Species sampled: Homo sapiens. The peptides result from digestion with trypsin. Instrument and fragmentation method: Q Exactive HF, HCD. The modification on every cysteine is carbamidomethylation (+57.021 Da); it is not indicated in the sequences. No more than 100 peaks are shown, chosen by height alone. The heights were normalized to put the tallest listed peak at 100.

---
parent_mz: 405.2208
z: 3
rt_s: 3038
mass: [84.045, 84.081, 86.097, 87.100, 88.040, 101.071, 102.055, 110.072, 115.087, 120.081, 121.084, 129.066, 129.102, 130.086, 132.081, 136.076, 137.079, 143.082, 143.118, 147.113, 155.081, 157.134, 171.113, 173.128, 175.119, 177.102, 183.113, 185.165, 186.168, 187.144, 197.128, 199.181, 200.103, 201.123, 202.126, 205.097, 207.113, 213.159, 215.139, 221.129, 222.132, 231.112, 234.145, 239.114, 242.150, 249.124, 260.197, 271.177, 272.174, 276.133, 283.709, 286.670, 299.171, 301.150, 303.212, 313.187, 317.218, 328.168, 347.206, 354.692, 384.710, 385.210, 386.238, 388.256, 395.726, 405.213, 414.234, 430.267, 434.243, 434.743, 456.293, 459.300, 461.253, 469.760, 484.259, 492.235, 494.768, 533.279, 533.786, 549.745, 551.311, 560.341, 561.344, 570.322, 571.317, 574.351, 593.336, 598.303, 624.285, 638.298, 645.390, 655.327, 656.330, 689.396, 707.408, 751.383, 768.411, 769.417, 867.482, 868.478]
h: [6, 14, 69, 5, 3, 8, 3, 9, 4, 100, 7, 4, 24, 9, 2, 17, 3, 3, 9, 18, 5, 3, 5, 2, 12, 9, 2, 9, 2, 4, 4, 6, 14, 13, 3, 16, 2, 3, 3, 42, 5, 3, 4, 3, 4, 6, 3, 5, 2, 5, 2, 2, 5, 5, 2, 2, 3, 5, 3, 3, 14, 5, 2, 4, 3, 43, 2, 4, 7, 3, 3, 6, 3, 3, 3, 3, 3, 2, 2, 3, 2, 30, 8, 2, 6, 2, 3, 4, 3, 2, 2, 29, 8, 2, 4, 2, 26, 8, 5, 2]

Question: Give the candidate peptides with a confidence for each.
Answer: FGAAVLGNHTAR
Estimated probability: 0.99

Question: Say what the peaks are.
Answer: [(86.097, "immonium L/I"), (87.100, "immonium L/I M+1"), (101.071, "internal GA-CO"), (110.072, "immonium H"), (115.087, "internal AA-CO"), (120.081, "immonium F"), (121.084, "immonium F M+1"), (129.066, "internal GA"), (143.082, "internal AA"), (143.118, "internal AV-CO"), (171.113, "internal AV"), (175.119, "y1"), (177.102, "a2"), (185.165, "internal VL-CO"), (186.168, "internal VL-CO M+1"), (200.103, "internal GAA"), (205.097, "b2"), (213.159, "internal VL"), (239.114, "internal HT"), (242.150, "internal AAV"), (276.133, "b3"), (299.171, "internal GAAV"), (328.168, "y6²⁺"), (347.206, "y3"), (384.710, "y7²⁺"), (385.210, "y7²⁺ M+1"), (434.243, "y8²⁺"), (434.743, "y8²⁺ M+1"), (461.253, "y9-NH3²⁺"), (469.760, "y9²⁺"), (484.259, "y4"), (533.786, "y11²⁺"), (598.303, "y5"), (638.298, "y6-NH3"), (655.327, "y6"), (656.330, "y6 M+1"), (751.383, "y7-NH3"), (768.411, "y7"), (769.417, "y7 M+1"), (867.482, "y8"), (868.478, "y8 M+1")]

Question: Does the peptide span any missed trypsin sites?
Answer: Missed sites: 0.